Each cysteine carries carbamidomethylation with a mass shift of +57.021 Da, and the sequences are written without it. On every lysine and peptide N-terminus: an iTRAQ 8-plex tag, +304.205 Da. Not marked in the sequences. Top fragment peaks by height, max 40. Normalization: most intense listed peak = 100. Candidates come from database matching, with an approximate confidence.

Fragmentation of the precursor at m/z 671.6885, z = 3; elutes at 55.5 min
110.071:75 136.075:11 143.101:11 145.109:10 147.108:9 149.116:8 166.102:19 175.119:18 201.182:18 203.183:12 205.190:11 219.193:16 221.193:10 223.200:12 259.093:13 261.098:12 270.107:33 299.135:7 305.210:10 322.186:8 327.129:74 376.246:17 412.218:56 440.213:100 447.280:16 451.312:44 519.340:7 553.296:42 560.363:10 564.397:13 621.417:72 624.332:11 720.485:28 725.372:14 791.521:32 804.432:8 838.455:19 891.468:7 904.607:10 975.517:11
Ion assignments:
y1 +R 175.119
y2 +F 322.186
y5 +QQF 725.372
y6 +L 838.455
y7 +H 975.517
b1 +A 376.246
b5 804.432
b6 +S 891.468
immonium H 110.071
whole tag 305.210
Top candidate: AQ(+0.98)LADSFHLQQFFR
Confidence: more likely than not
Precursor neutral mass: 2012.044 Da

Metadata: Protease used: trypsin. Data were collected on Q Exactive.